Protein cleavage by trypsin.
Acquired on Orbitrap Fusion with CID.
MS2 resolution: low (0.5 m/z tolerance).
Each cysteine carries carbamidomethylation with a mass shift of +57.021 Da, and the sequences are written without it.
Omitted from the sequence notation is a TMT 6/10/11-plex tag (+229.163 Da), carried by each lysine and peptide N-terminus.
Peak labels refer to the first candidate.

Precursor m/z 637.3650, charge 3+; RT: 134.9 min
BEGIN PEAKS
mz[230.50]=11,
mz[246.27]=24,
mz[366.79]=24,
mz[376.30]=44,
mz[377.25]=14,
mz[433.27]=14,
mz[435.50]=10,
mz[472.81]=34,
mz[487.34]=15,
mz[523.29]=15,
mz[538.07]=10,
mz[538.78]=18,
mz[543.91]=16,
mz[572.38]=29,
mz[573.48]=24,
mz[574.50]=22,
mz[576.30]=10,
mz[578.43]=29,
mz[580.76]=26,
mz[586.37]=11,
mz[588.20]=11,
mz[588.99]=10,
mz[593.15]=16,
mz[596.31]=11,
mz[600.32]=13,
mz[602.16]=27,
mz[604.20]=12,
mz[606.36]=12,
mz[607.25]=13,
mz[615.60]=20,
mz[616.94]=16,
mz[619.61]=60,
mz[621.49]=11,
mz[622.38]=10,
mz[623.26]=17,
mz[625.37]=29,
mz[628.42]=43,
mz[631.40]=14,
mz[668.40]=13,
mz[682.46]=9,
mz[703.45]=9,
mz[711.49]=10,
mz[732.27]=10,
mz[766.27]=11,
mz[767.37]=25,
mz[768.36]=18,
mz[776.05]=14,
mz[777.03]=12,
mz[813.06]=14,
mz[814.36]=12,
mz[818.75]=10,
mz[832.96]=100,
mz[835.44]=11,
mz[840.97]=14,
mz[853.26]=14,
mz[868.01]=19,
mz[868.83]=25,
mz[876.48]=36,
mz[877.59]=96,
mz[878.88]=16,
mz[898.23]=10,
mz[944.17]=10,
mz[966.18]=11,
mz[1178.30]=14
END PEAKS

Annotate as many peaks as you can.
[(246.27, "y2 +AR"), (732.27, "y4 +KE"), (366.79, "y4 2+"), (472.81, "y6 2+ +PD"), (619.61, "b3 +EFL"), (766.27, "b4 +F"), (832.96, "b10 2+"), (868.83, "b11 2+ +A"), (835.44, "b5-H2O")]

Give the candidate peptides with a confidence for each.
{"EFLFSLPDKEAR": "confident"}

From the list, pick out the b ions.
b3, b4, b10 and b11.

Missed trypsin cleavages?
Total missed: 1 (after K9).